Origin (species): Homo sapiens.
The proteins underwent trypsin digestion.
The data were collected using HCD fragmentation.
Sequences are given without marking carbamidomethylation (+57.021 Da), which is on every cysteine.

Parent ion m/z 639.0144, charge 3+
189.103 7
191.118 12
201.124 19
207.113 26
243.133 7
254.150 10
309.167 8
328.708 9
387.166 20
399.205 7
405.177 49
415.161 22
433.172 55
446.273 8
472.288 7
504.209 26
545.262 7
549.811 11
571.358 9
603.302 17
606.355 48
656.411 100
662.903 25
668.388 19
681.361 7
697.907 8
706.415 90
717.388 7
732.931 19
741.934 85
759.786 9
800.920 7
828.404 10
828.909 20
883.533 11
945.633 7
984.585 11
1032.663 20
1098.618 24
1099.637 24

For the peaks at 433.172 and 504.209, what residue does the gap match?
A residue mass of 71.037, that of alanine (A), matches the observed gap of 71.037.

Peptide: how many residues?
18 residues.

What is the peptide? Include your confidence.
(pyro)-QSSFASLLNTNIPIGNKK (very high)

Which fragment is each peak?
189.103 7 n/a
191.118 12 n/a
201.124 19 int SL
207.113 26 n/a
243.133 7 n/a
254.150 10 n/a
309.167 8 n/a
328.708 9 y6(2+)
387.166 20 n/a
399.205 7 n/a
405.177 49 a4
415.161 22 b4-18
433.172 55 b4
446.273 8 y4
472.288 7 n/a
504.209 26 b5
545.262 7 n/a
549.811 11 y10(2+)
571.358 9 n/a
603.302 17 n/a
606.355 48 y11(2+)
656.411 100 y6
662.903 25 y12(2+)
668.388 19 n/a
681.361 7 n/a
697.907 8 y13-17(2+)
706.415 90 y13(2+)
717.388 7 n/a
732.931 19 y14-18(2+)
741.934 85 y14(2+)
759.786 9 n/a
800.920 7 n/a
828.404 10 n/a
828.909 20 n/a
883.533 11 y8
945.633 7 n/a
984.585 11 y9
1032.663 20 n/a
1098.618 24 y10
1099.637 24 n/a

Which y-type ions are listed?
y4, y6, y8, y9, y10, y11, y12, y13 and y14.

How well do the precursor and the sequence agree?
With a calculated m/z of 639.0143, the error comes to +0.2 ppm.

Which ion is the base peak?
At m/z 656.411 the ion is y6, which denotes the last 6 residues (PIGNKK), charge 1+.

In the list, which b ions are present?
b4 and b5.